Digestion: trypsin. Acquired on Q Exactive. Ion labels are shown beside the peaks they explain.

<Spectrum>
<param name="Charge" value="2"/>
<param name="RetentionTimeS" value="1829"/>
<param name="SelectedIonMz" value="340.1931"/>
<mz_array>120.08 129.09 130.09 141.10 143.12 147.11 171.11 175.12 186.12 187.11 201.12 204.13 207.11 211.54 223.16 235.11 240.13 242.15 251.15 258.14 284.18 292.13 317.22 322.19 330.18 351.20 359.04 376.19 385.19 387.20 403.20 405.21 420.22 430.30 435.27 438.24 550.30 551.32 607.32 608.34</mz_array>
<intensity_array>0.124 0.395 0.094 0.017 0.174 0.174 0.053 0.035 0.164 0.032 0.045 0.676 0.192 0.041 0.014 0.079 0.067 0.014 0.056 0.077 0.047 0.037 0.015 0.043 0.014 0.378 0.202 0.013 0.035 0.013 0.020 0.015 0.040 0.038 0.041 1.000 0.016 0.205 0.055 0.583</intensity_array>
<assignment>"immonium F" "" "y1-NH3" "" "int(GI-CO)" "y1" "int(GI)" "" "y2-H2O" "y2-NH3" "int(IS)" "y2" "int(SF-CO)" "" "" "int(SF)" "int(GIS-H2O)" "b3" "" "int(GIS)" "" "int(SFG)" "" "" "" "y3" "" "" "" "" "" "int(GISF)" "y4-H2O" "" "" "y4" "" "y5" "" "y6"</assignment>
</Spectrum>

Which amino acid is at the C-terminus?
Lysine, written K.

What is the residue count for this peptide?
7 residues.

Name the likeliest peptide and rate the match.
AGISFGK (secure)

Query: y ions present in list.
y1, y2, y3, y4, y5 and y6.